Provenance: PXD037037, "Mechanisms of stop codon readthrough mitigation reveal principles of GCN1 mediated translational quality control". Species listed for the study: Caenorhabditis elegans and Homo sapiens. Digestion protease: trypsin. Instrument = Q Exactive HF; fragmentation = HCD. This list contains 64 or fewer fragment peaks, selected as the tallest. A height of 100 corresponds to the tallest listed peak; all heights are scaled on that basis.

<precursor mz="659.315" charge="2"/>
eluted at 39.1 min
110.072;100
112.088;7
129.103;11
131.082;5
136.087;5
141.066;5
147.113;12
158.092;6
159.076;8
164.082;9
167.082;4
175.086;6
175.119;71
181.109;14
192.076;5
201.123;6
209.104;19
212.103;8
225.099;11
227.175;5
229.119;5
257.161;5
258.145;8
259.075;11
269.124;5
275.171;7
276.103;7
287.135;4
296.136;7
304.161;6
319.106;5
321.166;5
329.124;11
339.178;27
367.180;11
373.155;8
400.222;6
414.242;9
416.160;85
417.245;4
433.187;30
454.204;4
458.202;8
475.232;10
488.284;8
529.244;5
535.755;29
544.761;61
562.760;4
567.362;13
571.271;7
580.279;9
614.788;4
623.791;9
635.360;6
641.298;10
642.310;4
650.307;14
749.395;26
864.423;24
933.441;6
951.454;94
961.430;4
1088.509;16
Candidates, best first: {"ASAHSDNFAIER": "99%"}
Modifications: none; Bonds covered: 11 of 11; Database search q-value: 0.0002; Protein match: Peptidase M16 N-terminal domain-containing protein (ucr-2.2, Q22370); Protein positions: 360-371; Species: Caenorhabditis elegans; Measured neutral mass: 1316.615 Da; Residues the ladder does not order: none
Annotated peaks: 110.072 = imm(H) | 951.454 = y8 | 175.119 = y1 | 544.761 = y9(2+) | 535.755 = y9-H2O(2+) | 749.395 = y6 | 864.423 = y7 | 209.104 = int(AH) | 1088.509 = y9 | 650.307 = precursor-H2O(2+) | 181.109 = int(AH-CO) | 225.099 = int(HS) | 623.791 = y11(2+) | 580.279 = y10(2+) | 159.076 = b2 | 212.103 = b3-H2O | 488.284 = y4 | 112.088 = imm(R-NH3) | 296.136 = int(SAH) | 571.271 = y10-H2O(2+) | 635.360 = y5 | 933.441 = y8-H2O | 304.161 = y2 | 400.222 = y3-NH3 | 158.092 = y1-NH3 | 131.082 = a2 | 141.066 = b2-H2O | 417.245 = y3 | 454.204 = b5 | 287.135 = y2-NH3 | 614.788 = y11-H2O(2+)